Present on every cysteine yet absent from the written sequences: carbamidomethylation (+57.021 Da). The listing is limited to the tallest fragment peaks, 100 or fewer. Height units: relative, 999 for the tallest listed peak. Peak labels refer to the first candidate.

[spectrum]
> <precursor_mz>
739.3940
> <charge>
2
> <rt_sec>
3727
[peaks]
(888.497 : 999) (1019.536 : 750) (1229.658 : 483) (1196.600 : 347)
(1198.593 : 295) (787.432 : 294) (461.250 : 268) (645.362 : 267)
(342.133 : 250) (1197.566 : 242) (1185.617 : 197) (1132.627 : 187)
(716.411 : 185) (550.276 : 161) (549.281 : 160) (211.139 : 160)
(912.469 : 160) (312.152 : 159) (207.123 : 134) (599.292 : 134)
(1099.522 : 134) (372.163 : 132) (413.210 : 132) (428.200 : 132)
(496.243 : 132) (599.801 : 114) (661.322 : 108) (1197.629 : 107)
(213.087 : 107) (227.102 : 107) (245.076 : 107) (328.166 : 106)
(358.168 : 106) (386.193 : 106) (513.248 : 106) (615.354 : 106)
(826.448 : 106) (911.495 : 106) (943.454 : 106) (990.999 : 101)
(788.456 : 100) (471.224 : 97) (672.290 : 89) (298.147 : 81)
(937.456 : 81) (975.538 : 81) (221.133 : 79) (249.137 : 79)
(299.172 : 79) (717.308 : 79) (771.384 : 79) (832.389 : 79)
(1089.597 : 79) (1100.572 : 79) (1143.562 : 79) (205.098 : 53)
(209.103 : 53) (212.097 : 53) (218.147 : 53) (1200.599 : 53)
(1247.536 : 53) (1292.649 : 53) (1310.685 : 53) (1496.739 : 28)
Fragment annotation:
461.250 y4
645.362 y6
716.411 y7
787.432 y8
888.497 y9
1019.536 y10
1132.627 y11
1229.658 y12
328.166 b3-H2O
221.133 a2
What it could be:
#1 FTPLMTAAALGTQR, 99%
Chemical formula: C65H108N18O19S; Theoretical neutral mass: 1476.7759 Da; Error: -1.6 ppm; Bond coverage: 8 of 13; Precursor neutral mass: 1476.773 Da; Order not fixed by the main ion series: F1-T2, A9-L10, G11-R14

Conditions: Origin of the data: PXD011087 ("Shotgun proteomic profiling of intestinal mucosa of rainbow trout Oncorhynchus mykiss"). The material is from Oncorhynchus mykiss. Conditions of this sample: material: posterior intestinal mucosa; treatment: Yersinia ruckeri biotype 2 (A7959-11) bath exposure; time: 3 days post exposure; extract: FASP tryptic digest. Digestion enzyme: trypsin. Data acquired on TripleTOF 5600.